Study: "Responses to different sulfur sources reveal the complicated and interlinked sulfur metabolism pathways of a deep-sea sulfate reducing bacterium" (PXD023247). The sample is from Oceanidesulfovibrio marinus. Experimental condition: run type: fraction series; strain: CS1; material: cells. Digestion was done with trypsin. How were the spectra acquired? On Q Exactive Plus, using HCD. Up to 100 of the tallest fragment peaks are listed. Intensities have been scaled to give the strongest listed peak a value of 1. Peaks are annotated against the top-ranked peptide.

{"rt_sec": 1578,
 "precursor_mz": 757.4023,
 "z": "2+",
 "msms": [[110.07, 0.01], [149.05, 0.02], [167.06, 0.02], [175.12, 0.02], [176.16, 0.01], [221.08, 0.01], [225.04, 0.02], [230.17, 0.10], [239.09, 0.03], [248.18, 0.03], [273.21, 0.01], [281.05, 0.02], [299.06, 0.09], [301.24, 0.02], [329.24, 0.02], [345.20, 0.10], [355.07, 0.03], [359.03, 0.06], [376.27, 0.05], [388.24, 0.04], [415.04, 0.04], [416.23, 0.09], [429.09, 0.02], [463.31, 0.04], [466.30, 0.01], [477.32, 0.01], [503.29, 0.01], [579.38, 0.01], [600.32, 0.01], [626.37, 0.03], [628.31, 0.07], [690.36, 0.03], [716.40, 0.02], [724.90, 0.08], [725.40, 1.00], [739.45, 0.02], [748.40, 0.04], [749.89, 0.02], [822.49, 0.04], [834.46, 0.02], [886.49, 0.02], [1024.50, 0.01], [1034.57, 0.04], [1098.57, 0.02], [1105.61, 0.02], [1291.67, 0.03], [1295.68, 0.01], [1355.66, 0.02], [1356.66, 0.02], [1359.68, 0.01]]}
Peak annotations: y1 at 376.27 | y2 at 463.31 | y3 at 626.37 | y4 at 739.45 | y5 at 886.49 | y7 at 1098.57 | b1 at 345.20 | b2 at 416.23 | b4 at 628.31 | y5-CH4SO at 822.49 | y7-CH4SO at 1034.57 | y8-CH4SO at 1105.61 | a2 at 388.24 | a4 at 600.32 | p-CH4SO 2+ at 725.40 | p-H2O 2+ at 748.40 | intact tag at 230.17
Candidate: (tmt)-DAPDM(ox)LYSK(tmt)
Est. probability: 99%
PTMs: a TMT 6/10/11-plex tag on the N-terminus, oxidation on M5 and a TMT 6/10/11-plex tag on K9 | Elemental formula: C61[13C]8H110N12[15N]2O21S | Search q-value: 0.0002 | Neutral mass: 1512.790 Da | Order taken from the database: P3-D4